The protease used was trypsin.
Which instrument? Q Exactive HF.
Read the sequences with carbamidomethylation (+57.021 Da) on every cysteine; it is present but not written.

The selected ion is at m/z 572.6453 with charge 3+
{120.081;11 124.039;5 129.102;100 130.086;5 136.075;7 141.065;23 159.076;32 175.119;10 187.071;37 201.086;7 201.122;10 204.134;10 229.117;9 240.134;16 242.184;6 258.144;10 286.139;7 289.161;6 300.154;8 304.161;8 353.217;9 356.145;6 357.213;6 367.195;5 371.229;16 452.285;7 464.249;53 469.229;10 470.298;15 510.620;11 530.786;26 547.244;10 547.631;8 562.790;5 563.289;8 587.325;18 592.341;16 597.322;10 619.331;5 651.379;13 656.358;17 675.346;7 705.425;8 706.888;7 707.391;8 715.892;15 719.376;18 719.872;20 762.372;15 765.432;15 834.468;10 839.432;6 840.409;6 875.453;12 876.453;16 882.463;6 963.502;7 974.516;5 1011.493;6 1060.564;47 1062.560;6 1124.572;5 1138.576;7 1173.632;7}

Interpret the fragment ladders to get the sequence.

Charge 3+ and m/z 572.6453 put the neutral mass of the precursor at 1714.914 Da.

y series, read from the C-terminus, starting from water plus a proton (19.018):
y2 204.134: +185.116 = maybe G + K; order not shown
y3 367.195: +163.061 = Y
y4 464.249: +97.054 = P
y5 592.341: +128.092 = K
y6 705.425: +113.084 = L/I
y7 834.468: +129.043 = E
y8 963.502: +129.034 = E
y9 1060.564: +97.062 = P
y10 1173.632: +113.068 = L/I
From the final y ion to the whole peptide (MH+): 542.29 = a gap (residues unknown)

b ions in order from the N-terminus, measured from a proton (1.007):
b(n) 187.071: +186.064 = maybe W, or A + D, or E + G; order not shown
b(n) 286.139: +99.068 = V
b(n) 656.358: +370.219 = a gap (residues unknown)
b(n) 882.463: +226.105 = maybe E + P; order not shown
b(n) 1011.493: +129.030 = E
b(n) 1124.572: +113.079 = L/I

Joining the ladders at b 286.139 and y 1173.632: 257.16 = maybe R + T; order not shown

So far the sequence reads {186.064}V{257.16}LPEELKPY{185.116}, with masses in place of the unread parts. L = Leu or Ile.

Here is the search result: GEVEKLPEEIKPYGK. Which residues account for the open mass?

GE weighs 186.064, for the gap of 186.064.
EK weighs 257.138, for the gap of 257.16.
GK weighs 185.116, for the gap of 185.116.
Its calculated mass is 1714.914 Da, and the precursor gives 1714.914.

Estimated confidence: confident, 99%
Annotated peaks: y2 at 204.13, y3 at 367.20, y4 at 464.25, y5 at 592.34, y6 at 705.43, y6 2+ at 353.22, y7 at 834.47, y8 at 963.50, y9 at 1060.56, y9 2+ at 530.79, y10 at 1173.63, y10 2+ at 587.33, y11 2+ at 651.38, y12 2+ at 715.89, y13 2+ at 765.43, y13 3+ at 510.62, b2 at 187.07, b3 at 286.14, b6 at 656.36, b8 at 882.46, b9 at 1011.49, b10 at 1124.57, b10 2+ at 562.79, y1-H2O at 129.10, y1-NH3 at 130.09, y12-H2O 2+ at 706.89, y12-NH3 2+ at 707.39, a2 at 159.08, a3 at 258.14, int EV-CO at 201.12, int EV at 229.12, int KL at 242.18, int PEE at 356.15, int VEK at 357.21, int EKL at 371.23, int LPEE at 469.23, int VEKL at 470.30, int PEEIK at 597.32, imm(Y) at 136.08
Likely co-fragmented peptide: FKAEVYVLSKEEGGR, charge 3, m/z 571.31; its peaks: y1 at 175.12, y3 at 289.16, y5 at 547.24, y7 at 762.37, y8 at 875.45, y9 at 974.52